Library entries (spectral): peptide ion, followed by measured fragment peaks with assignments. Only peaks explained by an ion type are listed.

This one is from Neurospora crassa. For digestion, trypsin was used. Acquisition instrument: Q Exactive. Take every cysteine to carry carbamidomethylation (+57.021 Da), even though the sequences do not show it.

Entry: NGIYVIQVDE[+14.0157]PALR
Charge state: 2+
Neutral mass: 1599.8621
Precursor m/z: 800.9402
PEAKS
[101.0720,4%] = Q immonium
[136.0760,36%] = Y immonium
[144.0770,11%] = a2
[158.0930,3%] = y1-NH3
[169.0970,5%] = PA internal
[172.0720,62%] = b2
[175.1190,26%] = y1
[235.1440,15%] = YV-CO internal
[242.1510,9%] = IQ internal
[249.1610,3%] = IY-CO internal
[257.1620,15%] = a3
[263.1400,15%] = YV internal
[267.1460,7%] = b3-H2O
[268.1290,12%] = b3-NH3
[277.1560,5%] = IY internal
[282.1820,3%] = PAL internal
[285.1560,100%] = b3
[334.1760,6%] = GIY internal
[341.2200,3%] = VIQ internal
[431.1920,9%] = b4-NH3
[439.2680,13%] = y4-NH3
[448.2200,15%] = b4
[456.2950,27%] = y4
[519.2950,6%] = a5
[530.2630,7%] = b5-NH3
[547.2900,5%] = b5
[581.3450,8%] = y5-H2O
[582.3300,4%] = y5-NH3
[599.3530,89%] = y5
[714.3810,26%] = y6
[813.4500,24%] = y7
[923.4920,8%] = y8-H2O
[924.4890,9%] = y8-NH3
[941.5070,43%] = y8
[1054.5930,57%] = y9
[1153.6620,23%] = y10
[1316.7230,31%] = y11
Assignment confidence: very likely, 90%

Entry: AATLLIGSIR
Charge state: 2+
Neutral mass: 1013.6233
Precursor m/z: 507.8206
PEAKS
[115.0870,30%] = a2
[143.0820,20%] = b2
[143.1180,13%] = IG-CO internal
[158.0930,11%] = y1-NH3
[171.1130,7%] = IG internal
[173.0930,6%] = AT internal
[173.1290,9%] = SI-CO internal
[175.1200,56%] = y1
[183.1140,4%] = SI-H2O internal
[187.1450,38%] = TL-CO internal
[199.1810,16%] = LL-CO internal
[201.1240,11%] = SI internal
[215.1390,21%] = TL internal
[226.1190,50%] = b3-H2O
[227.1760,8%] = LL internal
[244.1300,34%] = b3
[271.1760,13%] = y2-NH3
[288.2030,8%] = y2
[339.2040,20%] = b4-H2O
[357.2140,7%] = b4
[415.2310,11%] = y4-NH3
[432.2580,69%] = y4
[452.2870,7%] = b5-H2O
[545.3420,94%] = y5
[658.4260,100%] = y6
[771.5090,24%] = y7
[872.5540,16%] = y8
Assignment confidence: near certain, 99%

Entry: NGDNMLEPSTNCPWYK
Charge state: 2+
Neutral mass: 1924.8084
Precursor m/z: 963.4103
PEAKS
[104.0530,6%] = M immonium
[129.1020,27%] = y1-H2O
[130.0860,11%] = y1-NH3
[136.0760,14%] = Y immonium
[147.1130,20%] = y1
[172.0720,32%] = b2
[216.0980,16%] = TN internal
[218.0960,11%] = NM-CO internal
[230.0770,14%] = DN internal
[246.0920,16%] = NM internal
[256.1450,14%] = PW-CO internal
[269.0880,15%] = b3-H2O
[270.0710,13%] = b3-NH3
[284.1400,38%] = PW internal
[287.0990,35%] = b3
[310.1780,38%] = y2
[384.1160,36%] = b4-NH3
[400.1820,10%] = PSTN internal
[401.1440,25%] = b4
[444.1690,14%] = CPW internal
[447.2020,16%] = PWY internal
[515.1550,32%] = b5-NH3
[532.1790,29%] = b5
[560.2120,17%] = PSTNC internal
[593.3100,89%] = y4
[628.2400,10%] = b6-NH3
[753.3440,18%] = y5
[968.4190,10%] = y7
[1055.4590,6%] = y8
[1135.4871,11%] = y9-NH3
[1152.5179,100%] = y9
[1263.5400,13%] = y10-H2O
[1281.5420,13%] = y10
Assignment confidence: near certain, 99%

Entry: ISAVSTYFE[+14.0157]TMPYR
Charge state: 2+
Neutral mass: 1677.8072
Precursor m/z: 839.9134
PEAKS
[104.0530,9%] = M immonium
[120.0810,34%] = F immonium
[136.0760,27%] = Y immonium
[143.1180,22%] = AV-CO internal
[159.0770,15%] = SA internal
[171.1130,9%] = AV internal
[173.1290,16%] = a2
[175.1190,37%] = y1
[183.1130,78%] = b2-H2O
[201.1240,28%] = b2
[233.1290,9%] = PY-CO internal
[240.1350,9%] = SAV-H2O internal
[254.1510,100%] = b3-H2O
[258.1460,18%] = SAV internal
[261.1250,8%] = PY internal
[272.1610,30%] = b3
[418.2100,27%] = y3-NH3
[435.2360,37%] = y3
[566.2800,22%] = y4
[667.3230,23%] = y5
[810.3810,29%] = y6
[957.4520,44%] = y7
[1120.5160,34%] = y8
[1221.5670,25%] = y9
[1308.5940,52%] = y10
Assignment confidence: very likely, 90%